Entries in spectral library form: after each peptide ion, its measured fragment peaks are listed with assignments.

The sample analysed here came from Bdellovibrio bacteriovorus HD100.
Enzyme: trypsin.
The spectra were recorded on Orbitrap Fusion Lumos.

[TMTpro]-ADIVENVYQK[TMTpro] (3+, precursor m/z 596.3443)
• 1045.584/64 "b_7"
• 1017.590/18 "a_7"
• 955.552/14 "y_5"
• 946.515/419 "b_6"
• 945.507/17
• 929.489/14 "b_6-17"
• 918.519/37 "a_6"
• 906.769/13
• 841.512/17 "y_4"
• 832.472/484 "b_5"
• 831.475/14
• 804.481/34 "a_5"
• 754.389/13
• 748.489/13
• 742.440/510 "y_3"
• 741.438/31
• 725.416/15 "y_3-17"
• 707.403/29
• 703.430/649 "b_4"
• 702.429/36
• 675.431/43 "a_4"
• 661.422/14
• 654.423/38
• 648.064/17
• 626.427/15
• 604.362/1000 "b_3"
• 603.359/55
• 579.378/417 "y_2"
• 576.367/44 "a_3"
• 562.351/252 "y_2-17"
• 561.368/59 "y_2-18"
• 555.356/101
• 538.351/33
• 527.362/34
• 523.295/64
• 491.278/432 "b_2"
• 490.274/21
• 453.759/38
• 451.320/610 "y_1"
• 450.318/27
• 418.298/132
• 416.740/54
• 396.746/17
• 390.304/28
• 388.287/49
• 382.248/19
• 376.251/38 "b_1"
• 371.725/20 "y_3^2"
• 352.219/109
• 343.160/57 "int. VEN"
• 305.214/88 "tag ion"
• 302.684/30
• 292.129/43 "int. YQ"
• 281.679/65 "y_2-17^2"
• 281.188/39
• 280.128/46
• 278.182/48
• 244.092/122 "int. EN"
• 230.170/36
• 229.118/55 "int. DI"
• 226.821/156
• 226.082/117 "int. EN-18"
• 136.075/186 "Y immonium"
• 110.071/134
Conf.: secure

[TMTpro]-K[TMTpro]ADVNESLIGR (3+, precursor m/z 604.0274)
• 1529.823/67
• 1527.828/49
• 1520.805/32
• 1515.796/55
• 1501.832/233
• 1499.835/339
• 1497.823/63
• 1495.823/138
• 1493.818/144
• 1491.790/132
• 1489.785/92
• 1487.792/397
• 1482.813/70
• 1470.776/66
• 1155.877/35
• 1073.555/152 "y_10"
• 1050.613/36
• 1046.591/43
• 1045.594/42
• 1044.596/33
• 1002.523/87 "y_9"
• 887.494/524 "y_8"
• 827.978/854
• 826.975/487
• 824.969/1000
• 824.474/119
• 790.956/86
• 789.449/48
• 788.429/113 "y_7"
• 762.442/87
• 753.430/62
• 733.428/95 "b_8^2"
• 732.927/43
• 724.423/84 "b_8-18^2"
• 676.886/233 "b_7^2"
• 676.386/50
• 674.383/45 "y_6"
• 667.881/69 "b_7-18^2"
• 633.367/106 "b_6^2"
• 598.022/72 "parent-18^3"
• 594.853/33
• 576.369/52
• 575.372/43
• 568.849/86 "b_5^2"
• 546.355/71
• 545.341/188 "y_5"
• 511.831/54 "b_4^2"
• 475.319/100
• 474.315/30
• 462.293/236 "b_3^2"
• 461.793/36
• 458.307/64 "y_4"
• 451.319/70
• 418.298/60
• 404.282/57
• 369.262/57 "b_1^2"
• 345.223/52 "y_3"
• 305.215/56 "tag ion"
• 233.180/48
• 232.140/39 "y_2"
• 230.169/112
• 226.827/375
• 226.811/100
• 215.113/44 "y_2-17"
Conf.: secure

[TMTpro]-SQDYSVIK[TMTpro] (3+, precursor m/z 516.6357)
• 1046.387/19
• 984.497/49 "b_6"
• 966.485/28 "b_6-18"
• 956.505/31 "a_6"
• 921.421/20
• 885.424/255 "b_5"
• 867.417/546 "b_5-18"
• 866.413/41
• 857.433/55 "a_5"
• 798.396/193 "b_4"
• 770.400/50 "a_4"
• 769.389/18
• 761.375/21
• 750.506/77 "y_4"
• 736.431/123
• 725.376/18
• 708.436/55
• 663.472/98 "y_3"
• 637.363/345
• 635.332/987 "b_3"
• 634.332/63
• 619.355/22
• 618.308/37 "b_3-17"
• 609.369/159
• 564.404/864 "y_2"
• 563.403/43
• 563.345/24
• 542.908/18
• 537.328/21
• 520.305/209 "b_2"
• 492.309/28 "a_2"
• 490.295/158
• 451.320/1000 "y_1"
• 450.318/42
• 445.239/31
• 443.758/94
• 443.217/67
• 434.212/25
• 409.274/32
• 392.246/128 "b_1"
• 388.289/29
• 376.252/58
• 374.237/31
• 368.184/28
• 348.119/45
• 318.170/62
• 309.657/47
• 305.214/91 "tag ion"
• 300.652/42
• 297.155/150
• 287.824/16
• 251.652/20
• 251.103/44 "int. YS"
• 239.095/37
• 237.653/23
• 233.092/52 "int. YS-18"
• 230.170/44
• 227.066/17
• 226.822/226
• 136.076/442 "Y immonium"
Conf.: secure